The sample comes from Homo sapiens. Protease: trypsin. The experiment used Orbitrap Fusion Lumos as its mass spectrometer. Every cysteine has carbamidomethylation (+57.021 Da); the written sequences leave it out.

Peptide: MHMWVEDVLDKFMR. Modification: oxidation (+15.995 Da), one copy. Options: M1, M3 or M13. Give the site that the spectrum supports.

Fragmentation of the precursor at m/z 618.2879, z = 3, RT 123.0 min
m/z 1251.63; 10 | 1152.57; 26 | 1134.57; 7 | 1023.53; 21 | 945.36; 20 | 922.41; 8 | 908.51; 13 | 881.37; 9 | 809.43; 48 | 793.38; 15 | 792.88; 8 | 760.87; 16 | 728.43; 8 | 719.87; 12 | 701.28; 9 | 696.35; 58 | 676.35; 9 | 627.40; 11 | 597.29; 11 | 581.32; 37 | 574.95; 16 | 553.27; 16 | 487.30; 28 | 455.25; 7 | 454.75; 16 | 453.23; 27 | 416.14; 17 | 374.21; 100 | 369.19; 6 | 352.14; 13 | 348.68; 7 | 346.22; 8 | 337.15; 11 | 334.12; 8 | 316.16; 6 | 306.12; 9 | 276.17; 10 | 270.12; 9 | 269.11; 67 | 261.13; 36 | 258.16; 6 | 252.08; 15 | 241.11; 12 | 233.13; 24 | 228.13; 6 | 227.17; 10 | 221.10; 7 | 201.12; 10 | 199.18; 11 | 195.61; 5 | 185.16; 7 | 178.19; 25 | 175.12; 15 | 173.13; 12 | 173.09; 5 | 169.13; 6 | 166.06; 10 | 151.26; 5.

The modification is located at M3, i.e. MHM(ox)WVEDVLDKFMR. The fragment evidence, b2 at 269.11 and y12^2 at 792.88, agrees with M3 but not with M1. What is seen for y4 at 581.32, y5 at 696.35 and y6 at 809.43 fits M3 and does not fit M13.

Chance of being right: 0.99
Fragment assignments:
* 175.12 = y1
* 241.11 = a2
* 269.11 = b2
* 276.17 = int. KF
* 306.12 = int. M(ox)W-CO
* 334.12 = int. M(ox)W
* 348.68 = y5^2
* 352.14 = b3-CH4SO
* 416.14 = b3
* 453.23 = y3
* 454.75 = y7^2
* 581.32 = y4
* 696.35 = y5
* 701.28 = b5
* 792.88 = y12^2
* 793.38 = y12^2 13C
* 809.43 = y6
* 908.51 = y7
* 945.36 = b7
* 1023.53 = y8
* 1134.57 = y9-H2O
* 1152.57 = y9
* 1251.63 = y10